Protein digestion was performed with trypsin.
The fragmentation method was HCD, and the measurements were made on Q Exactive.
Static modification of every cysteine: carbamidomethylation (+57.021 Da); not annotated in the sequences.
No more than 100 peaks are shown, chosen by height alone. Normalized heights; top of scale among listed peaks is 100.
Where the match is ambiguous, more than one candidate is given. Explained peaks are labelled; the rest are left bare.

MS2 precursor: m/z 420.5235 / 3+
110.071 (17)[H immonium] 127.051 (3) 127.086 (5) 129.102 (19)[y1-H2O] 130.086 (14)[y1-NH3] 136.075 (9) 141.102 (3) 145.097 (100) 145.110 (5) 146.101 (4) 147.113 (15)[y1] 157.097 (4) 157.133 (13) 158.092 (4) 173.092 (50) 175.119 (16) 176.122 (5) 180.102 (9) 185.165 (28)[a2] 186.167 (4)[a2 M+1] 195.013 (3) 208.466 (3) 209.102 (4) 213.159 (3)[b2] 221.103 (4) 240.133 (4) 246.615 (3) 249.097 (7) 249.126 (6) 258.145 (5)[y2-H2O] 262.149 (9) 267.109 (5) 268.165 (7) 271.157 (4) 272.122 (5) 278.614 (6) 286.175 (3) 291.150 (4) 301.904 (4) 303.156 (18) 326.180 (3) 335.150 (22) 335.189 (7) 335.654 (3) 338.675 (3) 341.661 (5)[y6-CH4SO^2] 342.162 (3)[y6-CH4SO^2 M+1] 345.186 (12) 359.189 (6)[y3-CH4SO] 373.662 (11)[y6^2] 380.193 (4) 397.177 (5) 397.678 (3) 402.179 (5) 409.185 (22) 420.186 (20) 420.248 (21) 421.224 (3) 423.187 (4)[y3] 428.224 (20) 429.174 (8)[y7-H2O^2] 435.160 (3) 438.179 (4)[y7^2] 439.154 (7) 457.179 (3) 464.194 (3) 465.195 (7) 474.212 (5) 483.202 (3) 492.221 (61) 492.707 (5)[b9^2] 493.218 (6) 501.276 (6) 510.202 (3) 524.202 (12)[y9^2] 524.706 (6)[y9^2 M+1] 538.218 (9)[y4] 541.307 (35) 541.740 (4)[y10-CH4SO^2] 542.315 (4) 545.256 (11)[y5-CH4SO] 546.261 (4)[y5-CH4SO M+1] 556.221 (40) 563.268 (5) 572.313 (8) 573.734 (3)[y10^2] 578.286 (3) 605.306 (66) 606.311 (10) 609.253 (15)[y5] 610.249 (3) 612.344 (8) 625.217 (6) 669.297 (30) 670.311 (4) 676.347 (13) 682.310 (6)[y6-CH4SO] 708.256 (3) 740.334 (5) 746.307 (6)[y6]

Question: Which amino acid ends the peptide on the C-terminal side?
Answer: Lysine, i.e. K.

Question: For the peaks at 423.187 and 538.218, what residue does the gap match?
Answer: Gap: 115.031 | Match: aspartate (D) | Residue mass: 115.027

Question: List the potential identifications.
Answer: IVGDEHADM(+15.99)EK [0.99]